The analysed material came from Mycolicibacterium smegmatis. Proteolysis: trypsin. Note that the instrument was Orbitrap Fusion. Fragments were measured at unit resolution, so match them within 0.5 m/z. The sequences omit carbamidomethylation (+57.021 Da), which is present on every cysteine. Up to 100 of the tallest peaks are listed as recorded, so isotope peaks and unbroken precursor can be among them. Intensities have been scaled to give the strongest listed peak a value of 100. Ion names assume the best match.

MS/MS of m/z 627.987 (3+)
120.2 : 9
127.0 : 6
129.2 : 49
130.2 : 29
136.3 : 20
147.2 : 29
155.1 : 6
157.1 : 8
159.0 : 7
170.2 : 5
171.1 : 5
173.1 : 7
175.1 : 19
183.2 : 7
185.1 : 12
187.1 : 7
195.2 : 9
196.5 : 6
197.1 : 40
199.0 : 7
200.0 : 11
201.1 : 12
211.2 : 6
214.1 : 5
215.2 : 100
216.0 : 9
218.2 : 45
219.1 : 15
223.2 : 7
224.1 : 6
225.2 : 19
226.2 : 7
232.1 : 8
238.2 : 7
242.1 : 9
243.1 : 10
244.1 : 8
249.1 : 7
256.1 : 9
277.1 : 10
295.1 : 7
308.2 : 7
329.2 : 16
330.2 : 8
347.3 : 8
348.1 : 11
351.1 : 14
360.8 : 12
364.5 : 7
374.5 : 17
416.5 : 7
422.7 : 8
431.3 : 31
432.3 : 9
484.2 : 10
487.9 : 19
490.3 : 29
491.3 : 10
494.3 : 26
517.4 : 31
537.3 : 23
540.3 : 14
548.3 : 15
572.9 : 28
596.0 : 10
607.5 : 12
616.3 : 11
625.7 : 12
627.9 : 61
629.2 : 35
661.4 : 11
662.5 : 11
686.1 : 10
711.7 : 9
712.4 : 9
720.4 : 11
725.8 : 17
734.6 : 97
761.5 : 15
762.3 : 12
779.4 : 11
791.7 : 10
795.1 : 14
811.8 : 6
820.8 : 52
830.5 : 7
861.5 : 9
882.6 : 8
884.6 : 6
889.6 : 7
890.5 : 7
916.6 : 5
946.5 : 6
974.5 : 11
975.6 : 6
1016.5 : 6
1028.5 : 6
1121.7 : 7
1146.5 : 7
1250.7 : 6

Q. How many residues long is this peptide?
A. 17 amino acid residues.

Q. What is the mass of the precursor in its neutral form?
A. The neutral mass is 1880.939 Da, from (m/z − 1.00728) × 3.

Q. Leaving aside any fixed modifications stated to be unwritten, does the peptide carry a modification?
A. No, there is none to report.

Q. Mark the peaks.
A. 147.2 (y1 +K), 218.2 (y2 +A), 347.3 (y3 +E), 494.3 (y4 +F), 607.5 (y5 +I), 720.4 (y6 +L), 360.8 (y6(2+)), 734.6 (y13(2+)), 490.3 (y13(3+)), 820.8 (y15(2+) +GD), 243.1 (b2 +EI), 129.2 (y1-H2O), 201.1 (y2-NH3), 329.2 (y3-H2O), 225.2 (b2-H2O), 537.3 (b10-H2O(2+)), 572.9 (b11-H2O(2+)), 215.2 (a2), 686.1 (y12(2+) or b13-H2O(2+)), 791.7 (y7 or y14(2+)), 120.2 (immonium F)

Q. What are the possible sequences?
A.
1. EIGDPNGRDHALIFEAK - very high

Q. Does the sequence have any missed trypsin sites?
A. Number missed: 1, directly after R8.